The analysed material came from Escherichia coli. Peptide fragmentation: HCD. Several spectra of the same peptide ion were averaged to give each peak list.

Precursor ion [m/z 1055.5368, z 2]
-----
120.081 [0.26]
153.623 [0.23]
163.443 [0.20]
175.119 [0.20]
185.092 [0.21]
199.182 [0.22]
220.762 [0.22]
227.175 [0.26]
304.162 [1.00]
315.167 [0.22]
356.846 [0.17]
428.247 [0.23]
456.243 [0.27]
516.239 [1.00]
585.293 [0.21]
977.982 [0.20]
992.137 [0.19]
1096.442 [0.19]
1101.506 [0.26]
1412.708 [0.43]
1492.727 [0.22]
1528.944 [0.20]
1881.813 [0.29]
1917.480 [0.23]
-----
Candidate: ILGGDLEPTLGNVSLDPN[Deamidated]ER
Confidence: 90%
Also possible: n/a
Chemical formula: C90H148N24O34
Theoretical neutral mass: 2109.0590 Da
Bond coverage: 7 of 19
Protein match: Probable ATP-binding protein YbiT (ybiT, P0A9U3)
Location: 46-65
Protein's organism: Escherichia coli
Explained peaks:
  175.12 y(1)
  304.16 y(2)
  516.24 y(4)
  1101.51 y(10)
  1412.71 y(13)
  227.18 b(2)
  456.24 b(5)
  199.18 a(2)
  428.25 a(5)